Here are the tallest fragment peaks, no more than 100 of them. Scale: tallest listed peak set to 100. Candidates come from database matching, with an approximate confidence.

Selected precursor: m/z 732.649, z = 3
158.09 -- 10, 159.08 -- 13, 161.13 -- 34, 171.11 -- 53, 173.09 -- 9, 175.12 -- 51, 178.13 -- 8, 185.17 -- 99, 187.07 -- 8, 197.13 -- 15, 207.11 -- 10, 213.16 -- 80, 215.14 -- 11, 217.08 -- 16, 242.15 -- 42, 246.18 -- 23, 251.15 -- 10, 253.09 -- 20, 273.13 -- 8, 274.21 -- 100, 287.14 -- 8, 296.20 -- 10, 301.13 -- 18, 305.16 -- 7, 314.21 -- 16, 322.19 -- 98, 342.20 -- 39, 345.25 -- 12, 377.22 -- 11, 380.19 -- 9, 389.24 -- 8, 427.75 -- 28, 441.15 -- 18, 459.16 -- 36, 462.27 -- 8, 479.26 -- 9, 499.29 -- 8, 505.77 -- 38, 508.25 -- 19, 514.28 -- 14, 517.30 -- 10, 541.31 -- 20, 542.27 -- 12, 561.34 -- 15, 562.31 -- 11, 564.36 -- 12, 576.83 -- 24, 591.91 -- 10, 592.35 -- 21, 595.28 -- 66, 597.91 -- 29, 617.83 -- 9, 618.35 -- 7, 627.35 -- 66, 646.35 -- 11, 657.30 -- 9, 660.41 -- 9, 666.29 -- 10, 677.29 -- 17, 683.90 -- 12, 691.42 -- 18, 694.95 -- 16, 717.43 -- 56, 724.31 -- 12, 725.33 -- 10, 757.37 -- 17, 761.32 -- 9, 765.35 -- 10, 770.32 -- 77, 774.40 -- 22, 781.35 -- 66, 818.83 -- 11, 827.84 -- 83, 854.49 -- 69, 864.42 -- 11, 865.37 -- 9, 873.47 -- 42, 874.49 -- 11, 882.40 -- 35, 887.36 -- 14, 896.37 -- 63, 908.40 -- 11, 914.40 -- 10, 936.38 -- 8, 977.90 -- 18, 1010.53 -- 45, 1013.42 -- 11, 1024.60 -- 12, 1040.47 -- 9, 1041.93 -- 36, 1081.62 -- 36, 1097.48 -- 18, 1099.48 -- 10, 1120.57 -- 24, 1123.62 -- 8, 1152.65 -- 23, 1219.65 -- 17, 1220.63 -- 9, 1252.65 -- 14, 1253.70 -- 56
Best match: IGAYHDGEAYGGTTGESGEFR and a sodium ion in place of a proton (+21.982 Da), position not fixed by the fragments
Confidence: 0.90
Runners-up: -
Neutral mass: 2194.925 Da
Identified fragments:
  175.12 y1
  322.19 y2
  508.25 y4
  595.28 y5
  781.35 y7
  882.40 y8
  1040.47 y10
  1097.48 y11
  770.32 y15++
  827.84 y16++
  896.37 y17++
  977.90 y18++
  1013.42 y19++
  1041.93 y20++
  694.95 y20+++
  171.11 b2
  242.15 b3
  542.27 b5
  657.30 b6
  936.38 b9
  158.09 y1-NH3
  305.16 y2-NH3
  865.37 y8-NH3
  761.32 y15-H2O++
  818.83 y16-H2O++
  887.36 y17-H2O++
  514.28 a5

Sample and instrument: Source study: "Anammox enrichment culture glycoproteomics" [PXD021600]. Species in the dataset: Candidatus Kuenenia stuttgartensis and Candidatus Brocadia sapporoensis. The study characterises the surface-layer protein glycosylation of anammox bacteria, mainly Ca. Kuenenia stuttgartiensis, using a new untargeted glycoproteomics approach that bins glycan masses from high-resolution shotgun proteomics data. Enrichment culture biomass and a gel-isolated putative surface-layer protein of Ca. Brocadia sapporoensis were analysed. Recorded for this sample: material: enrichment culture biomass. Peptides were generated by digestion with trypsin. The measurements used Q Exactive as the mass spectrometer and HCD for fragmentation.